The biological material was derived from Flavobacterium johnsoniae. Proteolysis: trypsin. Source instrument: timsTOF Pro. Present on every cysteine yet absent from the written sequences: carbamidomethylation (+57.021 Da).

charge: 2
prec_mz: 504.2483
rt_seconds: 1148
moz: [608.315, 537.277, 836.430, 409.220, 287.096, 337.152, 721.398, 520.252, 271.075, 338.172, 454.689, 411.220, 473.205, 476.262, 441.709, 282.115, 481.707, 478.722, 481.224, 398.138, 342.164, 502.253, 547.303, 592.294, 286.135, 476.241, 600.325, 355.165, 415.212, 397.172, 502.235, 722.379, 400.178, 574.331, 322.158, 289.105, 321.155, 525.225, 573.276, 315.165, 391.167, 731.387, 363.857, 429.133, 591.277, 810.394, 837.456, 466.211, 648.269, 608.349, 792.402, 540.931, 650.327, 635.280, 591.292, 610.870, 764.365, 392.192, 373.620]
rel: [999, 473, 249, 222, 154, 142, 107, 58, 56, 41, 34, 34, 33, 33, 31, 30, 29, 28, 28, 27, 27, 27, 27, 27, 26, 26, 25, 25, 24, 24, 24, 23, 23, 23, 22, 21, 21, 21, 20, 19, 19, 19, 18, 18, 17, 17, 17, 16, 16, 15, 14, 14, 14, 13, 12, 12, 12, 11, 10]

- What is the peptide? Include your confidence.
  GNDLAQAYR
How sure: 0.99

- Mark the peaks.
  287.096 b3+
321.155 y2-NH3+
392.192 y3-NH3+
400.178 b4+
409.220 y3+
520.252 y4-NH3+
537.277 y4+
591.292 y5-NH3+
608.315 y5+
721.398 y6+
836.430 y7+

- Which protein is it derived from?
  Alpha-2-macroglobulin domain protein (SAMN05444388_101405, A0A1M5GGP9), residues 1558 to 1566 (shared; other genes: 1).